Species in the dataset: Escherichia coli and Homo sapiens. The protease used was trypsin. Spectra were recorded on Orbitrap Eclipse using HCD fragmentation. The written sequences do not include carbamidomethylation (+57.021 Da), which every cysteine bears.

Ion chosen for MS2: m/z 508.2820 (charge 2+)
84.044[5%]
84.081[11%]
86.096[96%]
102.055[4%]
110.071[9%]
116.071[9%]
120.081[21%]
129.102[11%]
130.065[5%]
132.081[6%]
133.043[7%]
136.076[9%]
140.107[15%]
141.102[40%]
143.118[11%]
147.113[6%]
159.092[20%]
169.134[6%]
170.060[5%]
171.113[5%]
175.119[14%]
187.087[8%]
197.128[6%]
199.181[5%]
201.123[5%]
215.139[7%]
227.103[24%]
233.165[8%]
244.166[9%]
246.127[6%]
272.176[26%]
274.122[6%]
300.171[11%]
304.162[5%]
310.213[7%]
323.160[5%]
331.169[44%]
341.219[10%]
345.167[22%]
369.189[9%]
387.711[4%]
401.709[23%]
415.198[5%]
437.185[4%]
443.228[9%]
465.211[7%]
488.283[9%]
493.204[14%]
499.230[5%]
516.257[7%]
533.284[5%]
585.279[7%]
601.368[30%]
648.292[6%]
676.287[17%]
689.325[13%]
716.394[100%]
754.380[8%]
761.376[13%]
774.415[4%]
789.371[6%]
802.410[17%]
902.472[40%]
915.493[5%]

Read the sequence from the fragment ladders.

In neutral form, the 2+ precursor at m/z 508.2820 has a mass of 1014.549 Da.

From the C-terminus, the y series, with water plus one proton (19.018) as its origin:
y1 175.119: +156.101 = R
y2 304.162: +129.043 = E
y(n) 488.283: +184.121 = a mass that would fit A + L/I
y(n) 601.368: +113.085 = L/I
y(n) 716.394: +115.026 = D
y(n) 902.472: +186.078 = W
Subtracting the last y ion from MH+: 113.08 = L/I

The b ladder begins at 1.007 (a proton) and is read from the N-terminus:
b2 300.171: +299.164 = a mass that would fit L/I + W
b3 415.198: +115.027 = D

From these steps alone: LWDL(184.121 Da)ER. Each L may be isoleucine.

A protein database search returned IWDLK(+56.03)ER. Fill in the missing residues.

K(+56.03) accounts for the 184.121 gap (calc. 184.121).
Total: 1014.550 Da calculated, 1014.549 Da from the precursor.

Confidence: 90%
Matched peaks: 84.044 (imm(E-H2O)), 86.096 (imm(L/I)), 102.055 (imm(E)), 159.092 (imm(W)), 175.119 (y1), 272.176 (a2), 300.171 (b2), 304.162 (y2), 415.198 (b3), 443.228 (y6-NH3²⁺), 488.283 (y3), 601.368 (y4), 716.394 (y5), 902.472 (y6)